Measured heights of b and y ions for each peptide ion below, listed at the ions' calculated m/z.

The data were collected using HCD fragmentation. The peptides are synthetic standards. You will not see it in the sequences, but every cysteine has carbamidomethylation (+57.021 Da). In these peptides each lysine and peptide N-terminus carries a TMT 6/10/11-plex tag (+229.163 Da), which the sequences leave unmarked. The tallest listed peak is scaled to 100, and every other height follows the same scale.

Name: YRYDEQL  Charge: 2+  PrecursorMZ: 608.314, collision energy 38
132.102, 7 y1 | 260.160, 2 y2 | 393.234, 4 b1
414.216, 100 b4^2+ | 478.737, 29 b5^2+ | 542.767, 18 b6^2+
549.335, 2 b2 | 712.398, 2 b3 | 823.394, 1 y6
827.425, 5 b4 | 956.468, 5 b5 | 1084.526, 2 b6

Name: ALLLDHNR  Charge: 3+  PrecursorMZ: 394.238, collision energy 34
175.119, 21 y1 | 213.614, 24 y3^2+ | 271.128, 9 y4^2+
289.162, 17 y2 | 301.207, 34 b1 | 327.670, 5 y5^2+
384.212, 1 y6^2+ | 414.291, 100 b2 | 426.221, 55 y3
446.776, 2 b6^2+ | 527.375, 64 b3 | 541.248, 42 y4
640.460, 4 b4 | 654.332, 14 y5 | 755.486, 8 b5
767.416, 2 y6

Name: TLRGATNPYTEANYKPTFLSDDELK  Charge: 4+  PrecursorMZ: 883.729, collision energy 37
300.705, 5 b3^2+ | 331.218, 9 b1 | 376.276, 100 y1
472.280, 55 b7^2+ | 489.360, 50 y2 | 520.806, 64 b8^2+
602.338, 45 b9^2+ | 618.402, 50 y3 | 652.862, 32 b10^2+
713.725, 36 b15^3+ | 717.383, 59 b11^2+ | 733.429, 45 y4
752.901, 32 b12^2+ | 779.758, 9 b17^3+ | 809.923, 41 b13^2+
828.781, 9 b18^3+ | 831.437, 5 y17^3+ | 848.456, 27 y5
866.476, 14 b19^3+ | 876.003, 18 y11^2+ | 891.455, 14 b14^2+
935.488, 59 y6 | 943.552, 50 b7 | 957.535, 14 y12^2+
1014.556, 18 y13^2+ | 1048.572, 27 y7 | 1050.075, 14 y14^2+
1070.084, 18 b15^2+ | 1114.596, 14 y15^2+ | 1165.120, 18 y16^2+
1195.641, 14 y8 | 1246.652, 18 y17^2+ | 1296.688, 14 y9
1393.741, 64 y10 | 1433.759, 9 b11

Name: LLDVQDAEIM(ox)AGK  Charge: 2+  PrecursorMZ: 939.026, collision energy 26
343.254, 50 b1 | 433.297, 25 y2 | 456.338, 25 b2
571.365, 100 b3 | 670.434, 25 b4 | 913.519, 75 b6
964.534, 50 y7 | 1113.599, 25 b8 | 1306.687, 50 y10